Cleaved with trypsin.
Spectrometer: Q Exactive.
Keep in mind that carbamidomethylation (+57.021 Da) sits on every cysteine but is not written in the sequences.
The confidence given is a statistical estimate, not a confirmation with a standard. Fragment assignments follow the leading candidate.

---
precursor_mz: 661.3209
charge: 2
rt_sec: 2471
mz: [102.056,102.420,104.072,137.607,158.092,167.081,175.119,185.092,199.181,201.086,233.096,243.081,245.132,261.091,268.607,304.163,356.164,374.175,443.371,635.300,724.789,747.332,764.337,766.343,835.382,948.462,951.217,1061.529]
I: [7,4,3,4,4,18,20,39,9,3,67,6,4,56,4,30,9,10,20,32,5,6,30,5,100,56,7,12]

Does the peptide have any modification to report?
No modification to report.

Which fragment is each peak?
175.119 is y1 +R; 304.163 is y2 +E; 635.300 is y5 +TTE; 764.337 is y6 +E; 835.382 is y7 +A; 948.462 is y8 +L; 261.091 is b2 +EM; 374.175 is b3 +I; 158.092 is y1-NH3; 243.081 is b2-H2O; 356.164 is b3-H2O; 102.056 is a1; 233.096 is a2; 201.086 is int. AE; 245.132 is int. MI

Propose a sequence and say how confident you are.
EMILAETTEER
Reliability: very strong
Lower-ranked matches: none close

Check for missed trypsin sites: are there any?
None present.